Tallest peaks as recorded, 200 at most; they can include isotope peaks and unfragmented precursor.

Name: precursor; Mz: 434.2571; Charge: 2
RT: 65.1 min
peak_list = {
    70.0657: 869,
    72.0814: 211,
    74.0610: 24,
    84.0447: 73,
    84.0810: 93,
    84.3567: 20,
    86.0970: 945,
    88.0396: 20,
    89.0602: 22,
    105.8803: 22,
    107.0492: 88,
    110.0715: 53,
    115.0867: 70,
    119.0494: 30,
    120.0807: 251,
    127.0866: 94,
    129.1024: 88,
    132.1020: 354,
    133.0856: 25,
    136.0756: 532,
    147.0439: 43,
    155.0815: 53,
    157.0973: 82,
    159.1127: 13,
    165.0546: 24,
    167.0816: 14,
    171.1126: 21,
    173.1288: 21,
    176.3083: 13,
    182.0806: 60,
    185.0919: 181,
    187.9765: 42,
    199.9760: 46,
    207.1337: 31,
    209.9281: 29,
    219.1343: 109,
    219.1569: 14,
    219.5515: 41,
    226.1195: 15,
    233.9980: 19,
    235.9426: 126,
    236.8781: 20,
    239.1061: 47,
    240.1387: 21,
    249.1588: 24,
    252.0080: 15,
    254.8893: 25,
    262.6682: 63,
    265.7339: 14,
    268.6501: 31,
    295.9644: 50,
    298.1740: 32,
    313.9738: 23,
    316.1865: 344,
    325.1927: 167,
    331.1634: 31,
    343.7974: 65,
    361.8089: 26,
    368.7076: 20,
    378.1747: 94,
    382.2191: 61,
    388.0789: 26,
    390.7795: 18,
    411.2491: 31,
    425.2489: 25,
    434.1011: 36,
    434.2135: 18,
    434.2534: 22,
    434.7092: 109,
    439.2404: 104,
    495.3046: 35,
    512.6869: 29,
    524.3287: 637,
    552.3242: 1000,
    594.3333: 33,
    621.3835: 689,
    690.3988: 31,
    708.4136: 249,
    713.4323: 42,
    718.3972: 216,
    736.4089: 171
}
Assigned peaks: [(132.1020, "y1 +L"), (219.1343, "y2 +S"), (316.1865, "y3 +P"), (713.4323, "y7"), (155.0815, "b2 +GP"), (226.1195, "b3 +A"), (382.2191, "b4 +R"), (439.2404, "b5 +G"), (552.3242, "b6 +L"), (325.1927, "b7²⁺ +P"), (736.4089, "b8 +S"), (368.7076, "b8²⁺"), (298.1740, "y3-H2O"), (718.3972, "b8-H2O"), (127.0866, "a2"), (411.2491, "a5"), (524.3287, "a6"), (708.4136, "a8"), (425.2489, "parent-H2O²⁺"), (434.2534, "parent²⁺"), (157.0973, "int(PS-CO)"), (167.0816, "int(PS-H2O)"), (171.1126, "int(GL)"), (185.0919, "int(PS)"), (495.3046, "int(PARGL)"), (70.0657, "imm(P)"), (86.0970, "imm(L/I)")]
Top candidate: GPARGLPSL - 99%
Elemental formula: C38H66N12O11
Calculated monoisotopic mass: 866.4974 Da
Matched intensity: 62%
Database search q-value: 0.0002
Source protein: Protein phosphatase 1 regulatory subunit 26 (PPP1R26, Q5T8A7)
Residues: 1065-1073
Organism: Homo sapiens
Residues the ladder does not order: G1-P2

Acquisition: Species: Homo sapiens. Sample conditions: extract: MHC class I immunoprecipitated peptides. Prep note: protease digestion skipped. Acquisition was done on orbitrap.